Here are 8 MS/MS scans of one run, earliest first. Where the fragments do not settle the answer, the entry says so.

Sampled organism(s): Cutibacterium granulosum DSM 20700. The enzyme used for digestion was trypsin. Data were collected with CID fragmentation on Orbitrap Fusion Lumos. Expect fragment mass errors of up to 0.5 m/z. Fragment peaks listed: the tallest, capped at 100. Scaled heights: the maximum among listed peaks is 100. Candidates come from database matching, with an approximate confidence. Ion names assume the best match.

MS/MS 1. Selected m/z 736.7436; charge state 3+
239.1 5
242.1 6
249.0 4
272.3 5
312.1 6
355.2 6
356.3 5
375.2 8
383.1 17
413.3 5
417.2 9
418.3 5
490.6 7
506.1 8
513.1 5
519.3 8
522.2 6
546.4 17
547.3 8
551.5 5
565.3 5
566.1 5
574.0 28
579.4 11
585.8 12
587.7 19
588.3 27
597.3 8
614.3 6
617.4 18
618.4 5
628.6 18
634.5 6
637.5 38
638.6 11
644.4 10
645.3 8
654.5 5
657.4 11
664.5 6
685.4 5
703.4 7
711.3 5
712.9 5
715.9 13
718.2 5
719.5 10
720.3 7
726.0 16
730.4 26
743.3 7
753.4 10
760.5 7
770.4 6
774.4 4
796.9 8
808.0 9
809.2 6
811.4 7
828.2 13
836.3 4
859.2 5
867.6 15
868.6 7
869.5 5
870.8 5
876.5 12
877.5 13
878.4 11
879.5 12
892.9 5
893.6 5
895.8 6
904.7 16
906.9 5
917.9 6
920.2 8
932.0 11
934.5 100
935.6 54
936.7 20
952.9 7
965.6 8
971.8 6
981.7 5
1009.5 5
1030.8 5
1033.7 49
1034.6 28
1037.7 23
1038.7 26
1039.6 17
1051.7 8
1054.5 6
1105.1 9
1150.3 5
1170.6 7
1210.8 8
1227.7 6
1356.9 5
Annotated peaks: y3 at 417.2, y4 at 546.4, y5 at 617.4, y6 at 730.4, y7 at 877.5, y8 at 934.5, y9 at 1033.7, y10 at 1170.6, y10^2 at 585.8, y11 at 1227.7, b6 at 654.5, b7 at 753.4, b8 at 867.6, b10 at 1037.7, b10^2 at 519.3, b11^2 at 588.3, b12^2 at 637.5, b12-H2O^2 at 628.6, y4 M+1 at 547.3, y5 M+1 at 618.4, b8 M+1 at 868.6, y8 M+1 at 935.6, y9 M+1 at 1034.6
ID: RVPMLGVNLGHVGFLAELER via the M+1 peak
Match confidence: very strong, 99%

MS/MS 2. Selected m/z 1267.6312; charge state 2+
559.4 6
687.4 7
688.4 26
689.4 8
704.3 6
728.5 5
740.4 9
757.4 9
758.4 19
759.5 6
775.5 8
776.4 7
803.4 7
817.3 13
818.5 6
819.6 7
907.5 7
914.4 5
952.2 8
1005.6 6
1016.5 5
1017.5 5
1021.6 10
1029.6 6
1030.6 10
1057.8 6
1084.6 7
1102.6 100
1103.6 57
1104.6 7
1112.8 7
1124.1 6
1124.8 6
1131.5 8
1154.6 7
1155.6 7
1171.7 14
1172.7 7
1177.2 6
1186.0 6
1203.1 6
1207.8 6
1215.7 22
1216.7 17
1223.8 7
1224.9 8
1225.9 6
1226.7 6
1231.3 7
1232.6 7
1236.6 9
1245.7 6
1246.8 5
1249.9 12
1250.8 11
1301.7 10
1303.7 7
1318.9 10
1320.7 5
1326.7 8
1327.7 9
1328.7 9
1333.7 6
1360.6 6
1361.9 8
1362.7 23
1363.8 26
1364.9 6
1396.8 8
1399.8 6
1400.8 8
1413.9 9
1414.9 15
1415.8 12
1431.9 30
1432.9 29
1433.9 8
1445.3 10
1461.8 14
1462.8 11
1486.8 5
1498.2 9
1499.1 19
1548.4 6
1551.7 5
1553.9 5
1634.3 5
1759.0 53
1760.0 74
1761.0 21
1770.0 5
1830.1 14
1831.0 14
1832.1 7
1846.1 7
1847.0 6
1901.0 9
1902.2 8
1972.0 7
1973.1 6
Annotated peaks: y6 at 688.4, y7 at 803.4, y9 at 1005.6, y10 at 1102.6, y11 at 1215.7, y12 at 1362.7, y13 at 1461.8, y16 at 1759.0, y17 at 1830.1, y18 at 1901.0, b7 at 704.3, b8 at 775.5, b12 at 1171.7, b13 at 1318.9, b14 at 1431.9, b18 at 1846.1, y10-H2O at 1084.6, b7-NH3 at 687.4, b8-H2O at 757.4, b8-NH3 at 758.4, b13-NH3 at 1301.7, b14-H2O at 1413.9, b14-NH3 at 1414.9, y6 M+1 at 689.4, b8-NH3 M+1 at 759.5, y10 M+1 at 1103.6, b12 M+1 at 1172.7, y11 M+1 at 1216.7, b14-NH3 M+1 at 1415.8, b14 M+1 at 1432.9, y13 M+1 at 1462.8, y17 M+1 at 1831.0, b18 M+1 at 1847.0, y18 M+1 at 1902.2
ID: AQTFNAAAPSLVFLPTTDPTNNDK via the M+1 peak
Match confidence: moderate, 80%
Other candidates: AQTFN[+0.9840]AAAPSLVFLPTTDPTNNDK (very weak, 10%)
Either deamidation, or the instrument picked a heavier isotope.

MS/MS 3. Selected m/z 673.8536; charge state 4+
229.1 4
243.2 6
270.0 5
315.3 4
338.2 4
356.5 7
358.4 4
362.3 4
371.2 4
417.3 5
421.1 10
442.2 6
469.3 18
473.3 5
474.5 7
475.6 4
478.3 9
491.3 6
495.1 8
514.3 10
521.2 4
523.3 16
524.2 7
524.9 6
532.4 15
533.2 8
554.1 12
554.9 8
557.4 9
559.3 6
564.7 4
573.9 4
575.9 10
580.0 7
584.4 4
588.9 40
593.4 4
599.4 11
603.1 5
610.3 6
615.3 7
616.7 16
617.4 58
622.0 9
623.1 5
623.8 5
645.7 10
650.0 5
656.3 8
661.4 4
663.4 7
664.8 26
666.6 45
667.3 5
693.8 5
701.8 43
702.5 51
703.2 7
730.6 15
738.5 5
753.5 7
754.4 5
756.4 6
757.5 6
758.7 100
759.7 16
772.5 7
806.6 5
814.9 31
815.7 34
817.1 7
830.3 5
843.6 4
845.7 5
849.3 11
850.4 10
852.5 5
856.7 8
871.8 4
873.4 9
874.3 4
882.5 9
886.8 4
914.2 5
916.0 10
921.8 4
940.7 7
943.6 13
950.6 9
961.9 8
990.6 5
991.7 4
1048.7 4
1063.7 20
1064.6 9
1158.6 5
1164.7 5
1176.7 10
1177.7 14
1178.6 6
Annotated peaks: y12^2 at 666.6, y13^2 at 701.8, y14^2 at 758.7, y15^2 at 814.9, b3 at 421.1, b5 at 663.4, b8 at 950.6, b9 at 1063.7, b9^2 at 532.4, b10 at 1176.7, b11^2 at 645.7, b13^2 at 730.6, b7 or b23^3 at 849.3, b9 M+1 at 1064.6
ID: YEKLEADTLILAVGQEADTSFLHK via the M+1 peak
Match confidence: very strong, 99%

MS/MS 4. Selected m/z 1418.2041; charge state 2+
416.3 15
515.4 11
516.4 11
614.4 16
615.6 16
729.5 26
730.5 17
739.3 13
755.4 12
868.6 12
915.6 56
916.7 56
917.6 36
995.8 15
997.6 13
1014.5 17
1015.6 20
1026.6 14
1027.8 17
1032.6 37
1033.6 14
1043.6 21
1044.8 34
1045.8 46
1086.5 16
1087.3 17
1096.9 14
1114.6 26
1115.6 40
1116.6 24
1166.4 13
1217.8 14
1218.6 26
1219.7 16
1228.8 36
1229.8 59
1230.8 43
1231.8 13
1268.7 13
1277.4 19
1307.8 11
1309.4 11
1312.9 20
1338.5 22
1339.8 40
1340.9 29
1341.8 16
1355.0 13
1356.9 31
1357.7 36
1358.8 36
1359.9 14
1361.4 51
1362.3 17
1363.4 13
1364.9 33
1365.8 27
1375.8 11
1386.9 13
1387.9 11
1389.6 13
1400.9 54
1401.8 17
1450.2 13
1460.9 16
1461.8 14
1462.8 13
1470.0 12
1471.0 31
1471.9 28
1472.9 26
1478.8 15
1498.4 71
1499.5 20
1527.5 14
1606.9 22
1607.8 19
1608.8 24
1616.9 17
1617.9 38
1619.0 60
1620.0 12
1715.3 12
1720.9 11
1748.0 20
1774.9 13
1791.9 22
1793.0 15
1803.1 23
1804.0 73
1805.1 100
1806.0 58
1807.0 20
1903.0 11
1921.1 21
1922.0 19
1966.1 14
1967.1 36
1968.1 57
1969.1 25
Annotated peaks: y4 at 416.3, y5 at 515.4, y6 at 614.4, y7 at 729.5, y9 at 915.6, y10 at 1043.6, y11 at 1114.6, y12 at 1228.8, y13 at 1356.9, y14 at 1470.0, y15 at 1616.9, y17 at 1803.1, y18 at 1966.1, b10 at 1032.6, b12 at 1218.6, b14 at 1478.8, b15 at 1606.9, b16 at 1720.9, b17 at 1791.9, y10-NH3 at 1026.6, b8-NH3 at 739.3, b10-H2O at 1014.5, b10-NH3 at 1015.6, b14-H2O at 1460.9, b17-NH3 at 1774.9, b18-NH3 at 1903.0, b10 M+1 at 1033.6, b12 M+1 at 1219.7, b15 M+1 at 1607.8, b17 M+1 at 1793.0
ID: N[+0.9840]PATGANELYGEFLQNAQGEDVVAGIR via the M+1 peak
Match confidence: weak, 45%
Other candidates: NPATGAN[+0.9840]ELYGEFLQNAQGEDVVAGIR via the M+1 peak (very weak, 35%); NPATGANELYGEFLQ[+0.9840]NAQGEDVVAGIR via the M+1 peak (very weak, 5%)

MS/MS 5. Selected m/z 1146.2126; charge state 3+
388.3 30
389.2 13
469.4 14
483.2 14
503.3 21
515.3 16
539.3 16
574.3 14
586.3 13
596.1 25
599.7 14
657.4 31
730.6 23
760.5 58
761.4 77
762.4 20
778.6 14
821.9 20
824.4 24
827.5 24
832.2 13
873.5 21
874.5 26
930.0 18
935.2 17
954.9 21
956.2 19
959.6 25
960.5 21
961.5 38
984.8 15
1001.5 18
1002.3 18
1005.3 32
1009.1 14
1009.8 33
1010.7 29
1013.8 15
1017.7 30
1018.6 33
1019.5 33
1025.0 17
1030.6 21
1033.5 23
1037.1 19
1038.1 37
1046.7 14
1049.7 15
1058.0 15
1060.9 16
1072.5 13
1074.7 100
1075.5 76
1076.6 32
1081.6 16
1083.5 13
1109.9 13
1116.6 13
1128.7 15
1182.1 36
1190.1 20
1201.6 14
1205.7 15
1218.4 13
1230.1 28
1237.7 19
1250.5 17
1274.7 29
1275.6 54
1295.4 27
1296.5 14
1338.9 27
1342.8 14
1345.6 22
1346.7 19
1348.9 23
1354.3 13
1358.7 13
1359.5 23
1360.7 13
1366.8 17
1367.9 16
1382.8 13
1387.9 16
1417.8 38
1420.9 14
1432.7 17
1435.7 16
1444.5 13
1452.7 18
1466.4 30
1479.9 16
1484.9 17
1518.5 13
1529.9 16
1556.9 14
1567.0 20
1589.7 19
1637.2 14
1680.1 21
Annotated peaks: y4 at 388.3, y5 at 503.3, y7 at 760.5, y8 at 873.5, y10 at 1017.7, y11 at 1074.7, y13 at 1274.7, y14 at 1345.6, b7 at 730.6, b8 at 827.5, b11^2 at 596.1, b21^2 at 1081.6, b27^2 at 1338.9, b13-H2O at 1342.8, b6 or y6 at 574.3, y11 M+1 at 1075.5, y14 M+1 at 1346.7
ID: MQTGVGRPQ[+0.9840]FSAVLEC[+57.0215]ADAAAEAGGSIWADGGVR via the M+1 peak
Match confidence: very weak, 30%
Other candidates: MQTGVGRPQFSAVLEC[+57.0215]ADAAAEAGGSIWADGGVR via the M+2 peak (very weak, 30%); MQ[+0.9840]TGVGRPQFSAVLEC[+57.0215]ADAAAEAGGSIWADGGVR via the M+1 peak (very weak, 25%)
Either deamidation, or the instrument picked a heavier isotope.

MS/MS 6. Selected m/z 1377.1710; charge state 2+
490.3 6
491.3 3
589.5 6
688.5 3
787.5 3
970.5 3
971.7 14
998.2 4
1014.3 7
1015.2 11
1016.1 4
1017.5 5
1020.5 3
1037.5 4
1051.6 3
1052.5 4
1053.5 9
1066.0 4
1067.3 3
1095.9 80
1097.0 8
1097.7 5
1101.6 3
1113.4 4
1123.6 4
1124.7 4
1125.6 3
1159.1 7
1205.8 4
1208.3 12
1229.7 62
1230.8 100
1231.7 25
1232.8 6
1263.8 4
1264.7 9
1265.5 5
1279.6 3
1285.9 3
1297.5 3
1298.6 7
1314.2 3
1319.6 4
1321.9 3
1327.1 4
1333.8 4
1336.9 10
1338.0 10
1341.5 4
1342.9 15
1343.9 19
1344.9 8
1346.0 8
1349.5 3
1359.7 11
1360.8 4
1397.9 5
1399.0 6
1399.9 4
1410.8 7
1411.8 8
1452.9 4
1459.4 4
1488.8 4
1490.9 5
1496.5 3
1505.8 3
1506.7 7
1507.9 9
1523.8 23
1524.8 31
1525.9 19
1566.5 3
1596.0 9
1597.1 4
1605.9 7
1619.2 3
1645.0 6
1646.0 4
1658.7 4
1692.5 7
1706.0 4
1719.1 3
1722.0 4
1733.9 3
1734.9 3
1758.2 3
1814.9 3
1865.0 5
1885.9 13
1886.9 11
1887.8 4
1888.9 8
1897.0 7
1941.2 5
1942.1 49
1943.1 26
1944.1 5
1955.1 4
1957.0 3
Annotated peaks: y4 at 490.3, y5 at 589.5, y6 at 688.5, y7 at 787.5, y11 at 1229.7, y12 at 1342.9, y15 at 1733.9, b13 at 1410.8, b14 at 1523.8, b14-H2O at 1505.8, y15 M+1 at 1734.9
ID: IIAADGDFSEEDFIPDDDVVVTITR via the M+1 peak
Match confidence: strong, 90%

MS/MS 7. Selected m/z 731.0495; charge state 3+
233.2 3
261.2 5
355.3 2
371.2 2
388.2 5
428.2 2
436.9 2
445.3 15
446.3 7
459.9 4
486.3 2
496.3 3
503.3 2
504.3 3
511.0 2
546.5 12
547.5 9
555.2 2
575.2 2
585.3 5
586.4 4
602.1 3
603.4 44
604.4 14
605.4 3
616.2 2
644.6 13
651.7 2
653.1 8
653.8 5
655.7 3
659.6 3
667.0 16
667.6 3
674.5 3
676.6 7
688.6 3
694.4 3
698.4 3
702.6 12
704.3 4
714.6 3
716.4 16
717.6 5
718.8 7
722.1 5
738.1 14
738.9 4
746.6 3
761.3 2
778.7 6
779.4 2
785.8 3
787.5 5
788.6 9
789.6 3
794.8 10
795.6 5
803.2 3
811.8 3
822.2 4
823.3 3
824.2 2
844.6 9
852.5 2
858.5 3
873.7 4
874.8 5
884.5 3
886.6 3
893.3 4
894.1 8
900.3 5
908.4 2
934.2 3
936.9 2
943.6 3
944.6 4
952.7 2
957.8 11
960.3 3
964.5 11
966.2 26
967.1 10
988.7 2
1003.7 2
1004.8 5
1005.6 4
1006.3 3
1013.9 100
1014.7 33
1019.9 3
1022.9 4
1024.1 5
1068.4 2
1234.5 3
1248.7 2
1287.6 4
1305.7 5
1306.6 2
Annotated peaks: y3 at 388.2, y4 at 445.3, y5 at 546.5, y6 at 603.4, y7 at 716.4, y8 at 787.5, y9 at 886.6, y10 at 957.8, b5 at 504.3, b13^2 at 653.1, b14^2 at 702.6, b15^2 at 738.1, b16^2 at 794.8, b20^2 at 966.2, b21-H2O^2 at 1013.9, y6 M+1 at 604.4, y7 M+1 at 717.6
ID: SGETEDTTIADLAVALGTGQIK via the M+1 peak
Match confidence: very strong, 99%

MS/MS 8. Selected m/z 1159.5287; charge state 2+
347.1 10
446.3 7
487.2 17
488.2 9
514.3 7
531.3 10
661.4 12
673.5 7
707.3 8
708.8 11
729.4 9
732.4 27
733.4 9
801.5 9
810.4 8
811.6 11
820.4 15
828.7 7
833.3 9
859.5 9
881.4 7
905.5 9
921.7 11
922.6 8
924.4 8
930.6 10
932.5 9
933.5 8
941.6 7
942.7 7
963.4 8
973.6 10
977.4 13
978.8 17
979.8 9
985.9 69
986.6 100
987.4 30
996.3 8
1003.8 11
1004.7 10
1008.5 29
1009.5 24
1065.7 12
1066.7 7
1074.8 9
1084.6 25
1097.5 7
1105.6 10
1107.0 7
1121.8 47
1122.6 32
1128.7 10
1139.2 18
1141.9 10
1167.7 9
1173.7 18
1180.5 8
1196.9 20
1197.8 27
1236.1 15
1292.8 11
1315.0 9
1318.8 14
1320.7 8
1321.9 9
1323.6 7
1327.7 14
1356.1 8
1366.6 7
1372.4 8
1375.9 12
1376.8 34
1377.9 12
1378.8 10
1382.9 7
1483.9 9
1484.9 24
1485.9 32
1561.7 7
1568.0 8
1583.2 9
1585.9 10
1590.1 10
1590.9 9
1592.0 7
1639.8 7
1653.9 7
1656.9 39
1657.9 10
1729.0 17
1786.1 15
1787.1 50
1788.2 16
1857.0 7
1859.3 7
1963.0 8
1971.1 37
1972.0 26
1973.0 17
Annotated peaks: y6 at 673.5, y7 at 820.4, y8 at 921.7, y9 at 1008.5, y10 at 1121.8, y12 at 1321.9, y13 at 1484.9, y15 at 1656.9, y18 at 1971.1, y18^2 at 985.9, b2 at 347.1, b5 at 661.4, b7 at 833.3, b8 at 996.3, y15-NH3 at 1639.8, y17-NH3 at 1857.0, y8 M+1 at 922.6, y10 M+1 at 1122.6, y15 M+1 at 1657.9, y18 M+1 at 1972.0
ID: WC[+57.0215]PGC[+57.0215]GDYSILSTFQGMLPK via the M+1 peak
Match confidence: very strong, 99%